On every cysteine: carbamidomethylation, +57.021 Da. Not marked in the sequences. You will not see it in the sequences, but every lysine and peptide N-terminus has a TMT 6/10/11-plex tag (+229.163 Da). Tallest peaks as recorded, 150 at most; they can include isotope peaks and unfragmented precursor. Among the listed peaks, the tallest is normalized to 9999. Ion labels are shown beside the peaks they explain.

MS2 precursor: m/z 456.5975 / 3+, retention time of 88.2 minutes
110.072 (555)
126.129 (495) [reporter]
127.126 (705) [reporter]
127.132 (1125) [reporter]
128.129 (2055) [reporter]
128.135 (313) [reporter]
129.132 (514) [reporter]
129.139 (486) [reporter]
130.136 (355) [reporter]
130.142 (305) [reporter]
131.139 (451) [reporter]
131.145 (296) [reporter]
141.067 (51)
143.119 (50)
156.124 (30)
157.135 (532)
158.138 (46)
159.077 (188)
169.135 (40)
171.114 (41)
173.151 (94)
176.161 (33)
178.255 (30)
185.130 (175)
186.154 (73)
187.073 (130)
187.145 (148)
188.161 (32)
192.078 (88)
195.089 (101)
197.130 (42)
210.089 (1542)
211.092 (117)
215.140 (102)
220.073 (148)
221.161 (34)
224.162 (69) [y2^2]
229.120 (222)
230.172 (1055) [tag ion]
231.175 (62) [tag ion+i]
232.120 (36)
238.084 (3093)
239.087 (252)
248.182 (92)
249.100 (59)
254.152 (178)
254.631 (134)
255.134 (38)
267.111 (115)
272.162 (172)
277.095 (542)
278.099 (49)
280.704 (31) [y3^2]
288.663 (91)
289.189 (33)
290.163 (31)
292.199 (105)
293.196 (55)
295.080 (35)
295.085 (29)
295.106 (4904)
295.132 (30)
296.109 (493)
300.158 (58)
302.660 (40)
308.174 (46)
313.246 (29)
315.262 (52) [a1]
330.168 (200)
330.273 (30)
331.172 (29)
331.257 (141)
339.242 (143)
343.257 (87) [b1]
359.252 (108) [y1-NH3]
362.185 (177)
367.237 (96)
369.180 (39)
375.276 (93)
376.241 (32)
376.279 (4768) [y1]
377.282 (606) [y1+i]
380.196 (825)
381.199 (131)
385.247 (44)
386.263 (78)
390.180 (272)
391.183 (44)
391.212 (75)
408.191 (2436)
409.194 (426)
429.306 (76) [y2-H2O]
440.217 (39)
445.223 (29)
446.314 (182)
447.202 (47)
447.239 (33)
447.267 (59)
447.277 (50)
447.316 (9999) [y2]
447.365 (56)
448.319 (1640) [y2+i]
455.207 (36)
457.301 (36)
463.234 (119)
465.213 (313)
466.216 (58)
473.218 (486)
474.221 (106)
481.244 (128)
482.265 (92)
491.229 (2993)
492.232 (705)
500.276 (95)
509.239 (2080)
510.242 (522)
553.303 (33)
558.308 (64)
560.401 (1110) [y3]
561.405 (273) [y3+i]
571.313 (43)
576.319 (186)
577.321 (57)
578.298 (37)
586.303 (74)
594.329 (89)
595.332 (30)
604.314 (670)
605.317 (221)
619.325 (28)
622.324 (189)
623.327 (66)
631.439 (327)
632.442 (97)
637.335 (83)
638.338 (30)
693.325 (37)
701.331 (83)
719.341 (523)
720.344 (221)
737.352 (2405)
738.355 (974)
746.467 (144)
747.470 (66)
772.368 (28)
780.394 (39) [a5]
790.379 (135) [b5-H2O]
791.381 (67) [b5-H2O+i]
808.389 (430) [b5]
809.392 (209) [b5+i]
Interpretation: LSACM(ox)IAK
Match confidence: fair
Not ruled out: none found

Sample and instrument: Sampled organism(s): Desulfitobacterium hafniense DCB-2. Experimental condition: strain: DCB-2; material: cells; extract: OFF-Gel peptide fraction; fraction: 01. The digesting enzyme was trypsin. Instrument: Orbitrap Fusion Lumos (fragmentation by HCD).